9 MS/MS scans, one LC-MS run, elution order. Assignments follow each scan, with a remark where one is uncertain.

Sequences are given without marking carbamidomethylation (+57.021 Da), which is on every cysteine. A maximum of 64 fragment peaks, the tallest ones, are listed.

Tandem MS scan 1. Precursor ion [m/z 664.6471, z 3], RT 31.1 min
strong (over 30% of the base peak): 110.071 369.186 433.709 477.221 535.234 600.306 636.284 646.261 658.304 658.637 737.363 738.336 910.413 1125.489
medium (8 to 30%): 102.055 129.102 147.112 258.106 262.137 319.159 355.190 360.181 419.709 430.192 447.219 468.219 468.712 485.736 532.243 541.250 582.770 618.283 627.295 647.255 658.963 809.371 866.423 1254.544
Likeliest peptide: RDQLSHESQTAYQQGDK with an M+1 precursor
Match confidence: near certain, 99%
Calculated monoisotopic mass: 1989.9140 Da
Annotation:
immonium E: 102.06
immonium H: 110.07
y1-H2O+: 129.10
y1+: 147.11
y2+: 262.14
y3+: 319.16
b6-H2O++: 360.18
b6++: 369.19
y4-NH3+: 430.19
b7++: 433.71
y4+: 447.22
b8-H2O++: 468.22
b8-NH3++: 468.71
b8++: 477.22
b9-H2O++: 532.24
b9++: 541.25
b10-H2O++: 582.77
b5+: 600.31
b11-H2O++: 618.28
b11++: 627.30
prec-H2O+++: 658.30
prec-NH3+++: 658.64
b6+: 737.36
y6+: 738.34
y7+: 809.37
y8+: 910.41
y11+: 1254.54

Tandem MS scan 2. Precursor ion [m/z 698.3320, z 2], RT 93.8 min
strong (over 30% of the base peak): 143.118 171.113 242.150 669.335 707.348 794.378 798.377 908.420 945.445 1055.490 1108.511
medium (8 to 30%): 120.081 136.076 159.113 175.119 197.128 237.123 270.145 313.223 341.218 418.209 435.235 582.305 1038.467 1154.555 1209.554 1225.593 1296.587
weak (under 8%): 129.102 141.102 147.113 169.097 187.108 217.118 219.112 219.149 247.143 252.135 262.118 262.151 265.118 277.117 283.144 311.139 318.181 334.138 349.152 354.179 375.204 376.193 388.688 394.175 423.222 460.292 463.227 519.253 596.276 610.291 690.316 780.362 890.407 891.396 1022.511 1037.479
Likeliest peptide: VSTYFESFPYR
Match confidence: near certain, 99%
Calculated monoisotopic mass: 1394.6507 Da
Annotation:
immonium F: 120.08
immonium Y: 136.08
a2+: 159.11
b2-H2O+: 169.10
y1+: 175.12
b2+: 187.11
b3-H2O+: 270.15
y3-NH3+: 418.21
y3+: 435.24
y4+: 582.31
y9-H2O++: 596.28
y5+: 669.34
y6-H2O+: 780.36
y6+: 798.38
y7+: 945.45
y8+: 1108.51
y9+: 1209.55
y10+: 1296.59

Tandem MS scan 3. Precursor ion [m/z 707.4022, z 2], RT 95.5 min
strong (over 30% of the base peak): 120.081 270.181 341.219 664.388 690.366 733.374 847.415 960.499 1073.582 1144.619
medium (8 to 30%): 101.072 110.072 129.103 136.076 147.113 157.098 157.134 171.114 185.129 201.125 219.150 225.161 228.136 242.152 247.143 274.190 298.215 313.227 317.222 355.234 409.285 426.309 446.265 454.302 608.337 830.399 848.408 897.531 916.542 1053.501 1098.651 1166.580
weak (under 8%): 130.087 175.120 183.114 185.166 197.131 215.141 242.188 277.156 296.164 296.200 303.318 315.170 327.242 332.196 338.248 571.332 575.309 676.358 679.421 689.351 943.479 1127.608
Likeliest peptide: VGIALLNGTEEGLK
Match confidence: near certain, 99%
Calculated monoisotopic mass: 1412.7875 Da
Annotation:
a2+: 129.10
y1-NH3+: 130.09
y1+: 147.11
b2+: 157.10
IA-CO internal: 157.13
GI internal: 171.11
IA internal: 185.13
LN internal: 228.14
GIA internal: 242.15
a3+: 242.19
b3+: 270.18
IAL internal: 298.22
y3+: 317.22
b4+: 341.22
GIAL internal: 355.23
a5+: 426.31
y4+: 446.27
b5+: 454.30
y5+: 575.31
y6+: 676.36
y7+: 733.37
y8-NH3+: 830.40
y8+: 847.42
y9-NH3+: 943.48
y9+: 960.50
y10+: 1073.58
y11-NH3+: 1127.61
y11+: 1144.62

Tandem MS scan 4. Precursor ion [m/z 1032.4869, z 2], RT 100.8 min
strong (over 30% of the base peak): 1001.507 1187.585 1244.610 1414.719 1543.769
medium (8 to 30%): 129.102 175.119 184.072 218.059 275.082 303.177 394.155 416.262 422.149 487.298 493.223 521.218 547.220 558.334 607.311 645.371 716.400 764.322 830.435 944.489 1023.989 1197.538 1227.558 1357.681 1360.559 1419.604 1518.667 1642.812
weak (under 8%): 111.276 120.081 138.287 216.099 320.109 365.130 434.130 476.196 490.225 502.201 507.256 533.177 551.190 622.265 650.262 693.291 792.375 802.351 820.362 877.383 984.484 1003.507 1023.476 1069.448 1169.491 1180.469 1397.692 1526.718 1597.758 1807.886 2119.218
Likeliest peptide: GCGFVEGLGWGNNASAAIQR
Match confidence: near certain, 99%
Calculated monoisotopic mass: 2062.9643 Da
Annotation:
immonium F: 120.08
y1+: 175.12
b2+: 218.06
b3+: 275.08
y2+: 303.18
a4+: 394.16
y3+: 416.26
b4+: 422.15
y4+: 487.30
a5+: 493.22
b5+: 521.22
y5+: 558.33
a6+: 622.27
y6+: 645.37
b6+: 650.26
y7+: 716.40
b8-H2O+: 802.35
b8+: 820.36
y8+: 830.44
b9+: 877.38
y9+: 944.49
y10-NH3+: 984.48
y10+: 1001.51
prec-H2O++: 1023.48
prec-NH3++: 1023.99
y11+: 1187.59
y12+: 1244.61
y13+: 1357.68
y14-NH3+: 1397.69
y14+: 1414.72
b14+: 1419.60
y15-NH3+: 1526.72
y15+: 1543.77
y16+: 1642.81

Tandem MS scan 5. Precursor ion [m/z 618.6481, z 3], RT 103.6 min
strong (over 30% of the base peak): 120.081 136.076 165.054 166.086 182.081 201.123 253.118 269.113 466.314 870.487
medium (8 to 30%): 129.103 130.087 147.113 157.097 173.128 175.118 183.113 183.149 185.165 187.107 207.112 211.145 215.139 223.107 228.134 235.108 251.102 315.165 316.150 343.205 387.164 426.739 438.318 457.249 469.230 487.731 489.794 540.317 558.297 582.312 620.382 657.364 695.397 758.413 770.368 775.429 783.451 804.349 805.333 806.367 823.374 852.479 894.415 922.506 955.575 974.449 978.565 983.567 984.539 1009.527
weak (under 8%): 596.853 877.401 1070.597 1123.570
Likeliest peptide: PIEELLANPANEEWTK
Match confidence: very likely, 90%
Calculated monoisotopic mass: 1852.9207 Da
Annotation:
y1-H2O+: 129.10
y1-NH3+: 130.09
y1+: 147.11
a2+: 183.15
b2+: 211.15
b4+: 469.23
y8++: 487.73
b5+: 582.31
b6+: 695.40
y6+: 806.37
y7+: 877.40
y8+: 974.45

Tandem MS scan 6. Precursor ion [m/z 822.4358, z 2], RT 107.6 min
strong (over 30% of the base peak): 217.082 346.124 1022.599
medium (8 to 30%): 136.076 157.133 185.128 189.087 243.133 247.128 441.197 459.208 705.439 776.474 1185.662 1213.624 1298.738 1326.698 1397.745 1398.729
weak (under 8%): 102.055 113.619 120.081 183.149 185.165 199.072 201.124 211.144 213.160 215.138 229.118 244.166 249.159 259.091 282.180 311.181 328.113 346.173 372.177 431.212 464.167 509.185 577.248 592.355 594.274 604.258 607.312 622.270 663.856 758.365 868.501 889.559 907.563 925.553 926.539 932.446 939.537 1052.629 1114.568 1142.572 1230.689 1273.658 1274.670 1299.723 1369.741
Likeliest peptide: SEELYPGRPLAIALD
Match confidence: near certain, 99%
Calculated monoisotopic mass: 1642.8566 Da
Annotation:
immonium E: 102.06
immonium Y: 136.08
LA-CO internal: 157.13
PL-CO internal: 183.15
LA internal: 185.13
a2+: 189.09
b2-H2O+: 199.07
PL internal: 211.14
EL-CO internal: 215.14
b2+: 217.08
y2-H2O+: 229.12
EL internal: 243.13
y2+: 247.13
EE internal: 259.09
PLA internal: 282.18
PGR internal: 311.18
b3-H2O+: 328.11
b3+: 346.12
EEL internal: 372.18
a4+: 431.21
b4-H2O+: 441.20
b4+: 459.21
PGRPLA internal: 592.36
a5+: 594.27
b5-H2O+: 604.26
b11++: 607.31
b5+: 622.27
b12++: 663.86
y9+: 925.55
b8+: 932.45
y10+: 1022.60
b10+: 1142.57
y11+: 1185.66
b11+: 1213.62
y12+: 1298.74
b12+: 1326.70
a13+: 1369.74
b13+: 1397.75

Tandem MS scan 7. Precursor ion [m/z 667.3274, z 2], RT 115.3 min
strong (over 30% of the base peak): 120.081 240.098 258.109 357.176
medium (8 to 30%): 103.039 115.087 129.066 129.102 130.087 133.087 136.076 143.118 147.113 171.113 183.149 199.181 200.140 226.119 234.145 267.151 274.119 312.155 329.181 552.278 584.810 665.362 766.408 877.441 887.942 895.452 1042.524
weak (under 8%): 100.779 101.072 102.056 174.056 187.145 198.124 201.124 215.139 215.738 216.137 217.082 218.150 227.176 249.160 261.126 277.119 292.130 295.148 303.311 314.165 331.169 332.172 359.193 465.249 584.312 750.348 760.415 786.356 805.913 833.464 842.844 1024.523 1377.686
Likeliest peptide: GSFFETLSGW(kyn)AK
Match confidence: very likely, 90%
Calculated monoisotopic mass: 1332.6350 Da
Annotation:
immonium E: 102.06
immonium F: 120.08
y1-H2O+: 129.10
y1-NH3+: 130.09
y1+: 147.11
y2-H2O+: 200.14
y2-NH3+: 201.12
y2+: 218.15
b3-H2O+: 274.12
b3+: 292.13
TLSG internal: 359.19
y4+: 465.25
y5+: 552.28
y6+: 665.36
y7+: 766.41
y8-H2O+: 877.44
y8+: 895.45
y9+: 1042.52

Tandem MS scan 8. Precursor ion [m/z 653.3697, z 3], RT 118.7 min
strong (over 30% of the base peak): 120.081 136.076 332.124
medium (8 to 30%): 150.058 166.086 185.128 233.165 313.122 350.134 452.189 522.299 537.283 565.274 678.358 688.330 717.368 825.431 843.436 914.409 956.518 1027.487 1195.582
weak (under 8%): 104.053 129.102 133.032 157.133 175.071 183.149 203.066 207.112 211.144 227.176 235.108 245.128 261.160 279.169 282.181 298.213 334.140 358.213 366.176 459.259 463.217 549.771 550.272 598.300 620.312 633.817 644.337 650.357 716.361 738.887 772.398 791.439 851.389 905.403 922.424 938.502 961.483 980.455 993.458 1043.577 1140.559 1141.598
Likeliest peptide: ALLLAPIAPHFAEYIYR
Match confidence: likely, 65%
Also possible: none of these, long shot, 35%
Annotation:
immonium F: 120.08
immonium Y: 136.08
a2+: 157.13
b2+: 185.13
LAP internal: 282.18
b3+: 298.21
y8++: 549.77
y8++ isotope: 550.27
y9++: 598.30
y10++: 633.82
y12++: 738.89
y7+: 961.48
y9+: 1195.58

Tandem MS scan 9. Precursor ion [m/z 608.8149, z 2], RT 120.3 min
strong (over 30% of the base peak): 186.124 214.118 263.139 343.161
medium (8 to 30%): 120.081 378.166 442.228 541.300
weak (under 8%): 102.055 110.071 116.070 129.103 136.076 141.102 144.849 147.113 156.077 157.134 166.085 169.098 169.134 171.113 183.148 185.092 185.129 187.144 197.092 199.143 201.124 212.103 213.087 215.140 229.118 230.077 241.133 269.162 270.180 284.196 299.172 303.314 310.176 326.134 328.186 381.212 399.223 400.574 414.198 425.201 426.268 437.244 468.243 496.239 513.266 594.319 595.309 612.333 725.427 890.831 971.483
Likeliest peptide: NVEVVALNDPF
Match confidence: near certain, 99%
Calculated monoisotopic mass: 1215.6136 Da
Annotation:
immonium E: 102.06
immonium F: 120.08
AL-CO internal: 157.13
y1+: 166.09
VA internal: 171.11
DP-CO internal: 185.09
AL internal: 185.13
a2+: 186.12
b2-NH3+: 197.09
VV internal: 199.14
VE-CO internal: 201.12
DP internal: 213.09
b2+: 214.12
VE internal: 229.12
ND internal: 230.08
y2+: 263.14
VVA internal: 270.18
VAL internal: 284.20
ALN internal: 299.17
VEV-H2O internal: 310.18
b3-NH3+: 326.13
VEV internal: 328.19
b3+: 343.16
y3+: 378.17
EVVA internal: 399.22
ALND internal: 414.20
b4-NH3+: 425.20
b4+: 442.23
b5+: 541.30
b6-H2O+: 594.32
b6-NH3+: 595.31
b6+: 612.33
b7+: 725.43

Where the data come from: Proteins were subjected to digestion with trypsin. The fragments were produced by HCD.